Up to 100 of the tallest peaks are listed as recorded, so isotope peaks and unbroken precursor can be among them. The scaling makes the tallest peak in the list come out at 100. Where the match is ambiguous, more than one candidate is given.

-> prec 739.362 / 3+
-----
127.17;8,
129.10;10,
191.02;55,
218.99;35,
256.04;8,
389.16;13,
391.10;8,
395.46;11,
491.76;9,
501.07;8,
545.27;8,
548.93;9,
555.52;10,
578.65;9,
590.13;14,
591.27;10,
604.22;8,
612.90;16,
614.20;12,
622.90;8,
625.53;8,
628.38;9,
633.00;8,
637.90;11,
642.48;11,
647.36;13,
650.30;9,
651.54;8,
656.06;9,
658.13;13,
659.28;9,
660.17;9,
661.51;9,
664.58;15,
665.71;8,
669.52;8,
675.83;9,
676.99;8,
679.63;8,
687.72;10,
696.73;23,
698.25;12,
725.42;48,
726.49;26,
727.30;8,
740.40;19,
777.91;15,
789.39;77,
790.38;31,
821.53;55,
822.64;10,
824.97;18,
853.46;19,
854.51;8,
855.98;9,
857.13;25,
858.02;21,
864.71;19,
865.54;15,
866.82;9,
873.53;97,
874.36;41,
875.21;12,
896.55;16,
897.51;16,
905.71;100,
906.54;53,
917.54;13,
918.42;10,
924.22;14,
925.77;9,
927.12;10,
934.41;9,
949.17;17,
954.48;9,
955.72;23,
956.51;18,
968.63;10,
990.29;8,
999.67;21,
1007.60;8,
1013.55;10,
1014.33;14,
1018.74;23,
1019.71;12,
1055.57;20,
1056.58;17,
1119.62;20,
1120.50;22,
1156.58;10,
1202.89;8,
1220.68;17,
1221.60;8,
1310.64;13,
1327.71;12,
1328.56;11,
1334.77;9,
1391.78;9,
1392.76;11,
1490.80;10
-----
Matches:
1) M(+15.99)ASTPASYGNTTTKPM(+15.99)GLLSR	very strong
Molecular formula: C92H154N26O33S2
Calculated mass: 2215.0613 Da
Explained intensity: 34%
Measured neutral mass: 2215.064 Da
Matched peaks: 545.27: y5, 789.39: y7, 917.54: y8, 1119.62: y10, 1220.68: y11, 1334.77: y12, 1391.78: y13, 696.73: y13^2+, 777.91: y14^2+, 821.53: y15^2+, 857.13: y16^2+, 905.71: y17^2+, 604.22: y17^3+, 637.90: y18^3+, 999.67: y19^2+, 218.99: b2, 650.30: b13^2+, 389.16: b4-18, 855.98: b17-18^2+, 191.02: a2, 790.38: y7 iso1, 1221.60: y11 iso1

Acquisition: Organisms in this study: Rattus norvegicus and Mus musculus. The fragment scans are low resolution (about ±0.5 m/z).